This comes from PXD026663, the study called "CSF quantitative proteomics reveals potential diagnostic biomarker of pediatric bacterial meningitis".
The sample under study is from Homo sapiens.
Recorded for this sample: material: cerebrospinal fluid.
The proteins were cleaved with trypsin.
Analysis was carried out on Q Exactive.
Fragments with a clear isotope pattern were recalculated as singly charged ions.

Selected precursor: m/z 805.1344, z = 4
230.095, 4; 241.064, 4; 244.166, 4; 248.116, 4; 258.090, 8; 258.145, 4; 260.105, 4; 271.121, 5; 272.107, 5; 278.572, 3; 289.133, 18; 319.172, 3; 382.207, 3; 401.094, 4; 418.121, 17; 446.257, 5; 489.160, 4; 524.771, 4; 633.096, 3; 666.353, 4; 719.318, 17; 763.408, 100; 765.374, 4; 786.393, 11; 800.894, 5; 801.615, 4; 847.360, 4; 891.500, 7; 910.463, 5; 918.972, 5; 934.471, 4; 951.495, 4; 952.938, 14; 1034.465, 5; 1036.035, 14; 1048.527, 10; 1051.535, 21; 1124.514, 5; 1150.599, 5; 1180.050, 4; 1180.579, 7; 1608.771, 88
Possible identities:
* C[Carbamidomethyl]PC[Carbamidomethyl]ASGLLC[Carbamidomethyl]QPHSHSLVYVC[Carbamidomethyl]KPTFVGSR (fairly high, 90%)
Molecular formula: C138H217N41O40S4
Calculated monoisotopic mass: 3216.5089 Da
Precursor error: -0.1 ppm
Backbone bonds with an ion: 12 of 27
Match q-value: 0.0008
Species: Homo sapiens
Observed mass: 3216.508 Da
Order taken from the database: C1-P2, S5-Q10, P11-H12, S13-V17, T23-V25, G26-R28
Assigned peaks:
319.172: y3
666.353: y6
763.408: y7
382.207: y7²⁺
891.500: y8
446.257: y8²⁺
1051.535: y9
1150.599: y10
918.972: y16²⁺
1036.035: y18²⁺
910.463: y24³⁺
258.090: b2
418.121: b3
489.160: b4
952.938: b17²⁺
1034.465: b18²⁺
230.095: a2
258.145: int SGL
260.105: int VC[Carbamidomethyl]
289.133: int C[Carbamidomethyl]K